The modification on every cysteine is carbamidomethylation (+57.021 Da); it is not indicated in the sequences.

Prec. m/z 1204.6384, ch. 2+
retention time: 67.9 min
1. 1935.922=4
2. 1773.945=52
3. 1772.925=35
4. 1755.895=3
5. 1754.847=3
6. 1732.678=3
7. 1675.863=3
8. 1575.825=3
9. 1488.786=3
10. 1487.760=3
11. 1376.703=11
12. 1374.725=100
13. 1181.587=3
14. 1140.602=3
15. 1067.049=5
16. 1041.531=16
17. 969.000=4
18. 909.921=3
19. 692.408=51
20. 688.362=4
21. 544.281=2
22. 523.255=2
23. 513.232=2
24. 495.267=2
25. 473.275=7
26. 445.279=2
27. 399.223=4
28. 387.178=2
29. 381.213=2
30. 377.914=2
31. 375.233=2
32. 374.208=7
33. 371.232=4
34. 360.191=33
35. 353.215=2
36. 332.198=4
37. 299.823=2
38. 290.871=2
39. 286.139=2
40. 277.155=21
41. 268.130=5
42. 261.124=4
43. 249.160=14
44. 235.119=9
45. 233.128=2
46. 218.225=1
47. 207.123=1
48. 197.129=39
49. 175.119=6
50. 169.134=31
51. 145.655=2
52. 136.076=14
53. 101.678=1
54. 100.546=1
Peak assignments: 175.119 = y1; 375.233 = y3; 692.408 = y6; 1041.531 = y9; 1140.602 = y10; 1374.725 = y12; 1675.863 = y15; 1772.925 = y16; 277.155 = b2; 374.208 = b3; 473.275 = b4; 1067.049 = b19(2+); 1755.895 = b16-H2O; 249.160 = a2; 445.279 = a4; 169.134 = PV-CO internal; 197.129 = PV internal; 207.123 = PH-CO internal; 233.128 = YP-CO internal; 235.119 = PH internal; 261.124 = YP internal; 268.130 = PTS-H2O internal; 286.139 = PTS internal; 360.191 = YPV internal; 399.223 = PTSL internal; 523.255 = YPVY internal; 136.076 = Y immonium
Sequence: LYPVYPTSLPHVSFDGFLVTR
Chance of being right: 0.99
Close rivals: none
PTMs: none
Elemental formula: C116H170N26O30
Precursor mass error: +1.9 ppm
Share of listed intensity explained: 77%
Neutral mass: 2407.262 Da
Residues whose order the peaks leave open: L1-Y2, T7-L9, P10-H11, S13-D15, G16-L18

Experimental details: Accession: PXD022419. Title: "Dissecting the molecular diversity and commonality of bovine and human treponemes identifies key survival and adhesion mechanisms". Proteolysis was carried out with trypsin. The measurements were made on Q Exactive.